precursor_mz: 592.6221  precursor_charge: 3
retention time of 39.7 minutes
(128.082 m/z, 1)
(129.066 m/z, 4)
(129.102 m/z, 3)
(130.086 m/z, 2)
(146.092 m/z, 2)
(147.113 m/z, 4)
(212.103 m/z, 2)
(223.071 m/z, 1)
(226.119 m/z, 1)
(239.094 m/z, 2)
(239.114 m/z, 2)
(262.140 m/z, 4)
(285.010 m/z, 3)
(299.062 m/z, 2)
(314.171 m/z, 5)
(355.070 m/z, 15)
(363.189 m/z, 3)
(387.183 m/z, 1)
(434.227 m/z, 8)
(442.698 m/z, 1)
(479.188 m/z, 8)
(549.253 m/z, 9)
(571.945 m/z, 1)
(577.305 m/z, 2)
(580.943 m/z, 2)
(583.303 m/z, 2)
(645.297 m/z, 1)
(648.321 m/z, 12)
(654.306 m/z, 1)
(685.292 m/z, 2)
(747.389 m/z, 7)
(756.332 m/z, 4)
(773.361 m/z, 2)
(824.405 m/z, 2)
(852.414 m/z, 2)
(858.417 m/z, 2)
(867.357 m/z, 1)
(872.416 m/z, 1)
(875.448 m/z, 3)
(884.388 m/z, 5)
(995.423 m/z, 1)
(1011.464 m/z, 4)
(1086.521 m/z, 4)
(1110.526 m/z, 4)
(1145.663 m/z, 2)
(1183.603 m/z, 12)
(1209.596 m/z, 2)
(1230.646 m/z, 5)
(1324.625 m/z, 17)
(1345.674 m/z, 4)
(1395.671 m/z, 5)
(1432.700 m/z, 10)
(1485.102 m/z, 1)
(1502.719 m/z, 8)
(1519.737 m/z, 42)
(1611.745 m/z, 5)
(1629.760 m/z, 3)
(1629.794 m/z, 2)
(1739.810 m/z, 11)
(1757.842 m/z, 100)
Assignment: QQSSDRAQQVVDATDK (confidence 99%)
Modified residues: none
Molecular formula: C70H118N24O30
Intensity explained: 50%
Bond coverage: 14 of 15
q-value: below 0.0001
Labelled peaks: 129.102: y1-H2O, 130.086: y1-NH3, 147.113: y1, 239.114: b2-H2O, 262.140: y2, 314.171: internal VVD, 363.189: y3, 387.183: b7(2+), 434.227: y4, 442.698: b8-NH3(2+), 549.253: y5, 648.321: y6, 685.292: b6-NH3, 747.389: y7, 756.332: b7-NH3, 773.361: b7, 824.405: y15(2+), 858.417: y8-NH3, 875.448: y8, 884.388: b8-NH3, 1011.464: b9-H2O, 1110.526: b10-H2O, 1209.596: b11-H2O, 1230.646: y11, 1324.625: b12-H2O, 1345.674: y12, 1395.671: b13-H2O, 1432.700: y13, 1502.719: y14-NH3, 1519.737: y14, 1611.745: b15-H2O, 1629.760: b15, 1629.794: y15-H2O

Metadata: Biological source: Salmonella enterica subsp. enterica serovar Typhimurium str. 14028S. The digestion used trypsin. Instrument | Q Exactive.